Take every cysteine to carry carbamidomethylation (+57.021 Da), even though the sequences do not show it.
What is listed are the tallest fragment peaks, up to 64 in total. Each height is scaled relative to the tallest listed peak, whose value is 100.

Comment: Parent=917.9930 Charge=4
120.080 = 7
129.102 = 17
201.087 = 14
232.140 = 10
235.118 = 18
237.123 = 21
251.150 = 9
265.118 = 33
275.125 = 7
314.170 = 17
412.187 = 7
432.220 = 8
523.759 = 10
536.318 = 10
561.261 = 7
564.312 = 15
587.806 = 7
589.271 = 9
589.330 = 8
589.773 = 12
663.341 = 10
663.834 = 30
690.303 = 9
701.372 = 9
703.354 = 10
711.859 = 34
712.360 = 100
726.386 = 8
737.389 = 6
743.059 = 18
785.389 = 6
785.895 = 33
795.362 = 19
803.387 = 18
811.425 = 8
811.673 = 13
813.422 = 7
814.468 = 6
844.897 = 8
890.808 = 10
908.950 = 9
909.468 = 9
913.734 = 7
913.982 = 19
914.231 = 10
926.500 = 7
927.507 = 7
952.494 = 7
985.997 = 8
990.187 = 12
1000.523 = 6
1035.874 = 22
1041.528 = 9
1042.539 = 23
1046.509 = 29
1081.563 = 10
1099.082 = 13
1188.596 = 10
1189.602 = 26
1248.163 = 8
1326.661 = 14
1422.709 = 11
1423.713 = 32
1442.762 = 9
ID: AEIIHHLADLLTDQRDEILLANKKDLEEAEGR (99%)
PTMs: none | Elemental formula: C158H262N46O54 | Error: +7.1 ppm | Cleavages seen: 18 of 31 | Organism: Homo sapiens | Order not shown by the fragments: A1-E2, A8-D9, L10-D13, Q14-E17, L20-N22, K24-D25, A29-E30, G31-R32
Assigned peaks: 232.140 -> y2, 432.220 -> y4, 561.261 -> y5, 690.303 -> y6, 803.387 -> y7, 1046.509 -> y9, 523.759 -> y9++, 587.806 -> y10++, 743.059 -> y19+++, 952.494 -> y25+++, 990.187 -> y26+++, 1035.874 -> y27+++, 1081.563 -> y28+++, 201.087 -> b2, 314.170 -> b3, 564.312 -> b5, 701.372 -> b6, 1000.523 -> b9, 1442.762 -> b13, 985.997 -> b17++, 1042.539 -> b18++, 1099.082 -> b19++, 1248.163 -> b22++, 536.318 -> a5, 913.734 -> precursor-NH3++++, 913.982 -> precursor-NH3++++ M+1, 914.231 -> precursor-NH3++++ M+2

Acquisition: The material is from Homo sapiens. Experimental condition: clinical group: histologically normal; time: fetal; material: heart; extract: basic reversed-phase peptide fractionation; method: basic reversed-phase fractionation, LTQ Orbitrap Elite; fraction: 25. Proteolytic enzyme: trypsin. Fragmented by HCD.